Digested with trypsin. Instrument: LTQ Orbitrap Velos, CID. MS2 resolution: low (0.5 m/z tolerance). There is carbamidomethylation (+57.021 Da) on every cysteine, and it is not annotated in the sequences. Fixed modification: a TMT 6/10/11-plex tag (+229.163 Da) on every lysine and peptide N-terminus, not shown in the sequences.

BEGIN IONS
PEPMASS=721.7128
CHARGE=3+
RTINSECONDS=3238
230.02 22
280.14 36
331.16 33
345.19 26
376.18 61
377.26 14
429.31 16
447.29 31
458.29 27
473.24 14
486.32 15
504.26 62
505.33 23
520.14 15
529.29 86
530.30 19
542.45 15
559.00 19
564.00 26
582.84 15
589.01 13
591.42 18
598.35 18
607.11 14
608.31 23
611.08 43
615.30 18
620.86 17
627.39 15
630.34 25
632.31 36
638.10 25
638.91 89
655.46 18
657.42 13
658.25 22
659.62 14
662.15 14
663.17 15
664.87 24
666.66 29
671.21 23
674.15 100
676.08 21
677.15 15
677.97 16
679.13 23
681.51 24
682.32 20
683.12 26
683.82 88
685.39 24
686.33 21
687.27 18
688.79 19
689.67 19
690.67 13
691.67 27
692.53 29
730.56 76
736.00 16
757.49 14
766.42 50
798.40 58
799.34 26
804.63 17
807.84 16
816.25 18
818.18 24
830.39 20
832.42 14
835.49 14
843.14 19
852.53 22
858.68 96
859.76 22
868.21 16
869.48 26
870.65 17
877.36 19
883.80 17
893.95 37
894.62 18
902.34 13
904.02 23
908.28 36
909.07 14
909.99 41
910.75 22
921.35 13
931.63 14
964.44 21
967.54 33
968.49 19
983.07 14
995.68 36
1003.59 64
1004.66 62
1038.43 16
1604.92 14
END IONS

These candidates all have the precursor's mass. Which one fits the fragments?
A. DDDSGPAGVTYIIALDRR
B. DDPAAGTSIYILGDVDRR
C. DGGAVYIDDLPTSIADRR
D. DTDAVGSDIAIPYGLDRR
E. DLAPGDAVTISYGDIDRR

E, peptide DLAPGDAVTISYGDIDRR. Matched b and y ions stand at 12 for A, 5 for B, 9 for C, 10 for D and 17 for E.

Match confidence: 99%
Identified fragments: 280.14 = y4^2+ | 331.16 = y2 | 345.19 = b1 | 458.29 = b2 | 529.29 = b3 | 530.30 = b3 isotope | 598.35 = y10^2+ or a4 | 607.11 = y17^3+ | 608.31 = b4-H2O | 674.15 = y5 | 683.82 = y12^2+ | 798.40 = b6 | 799.34 = b6 isotope | 818.18 = y15^2+ | 869.48 = b7 | 870.65 = b7 isotope | 877.36 = y7-NH3 | 909.99 = y17^2+ | 964.44 = y8-NH3 | 1604.92 = b14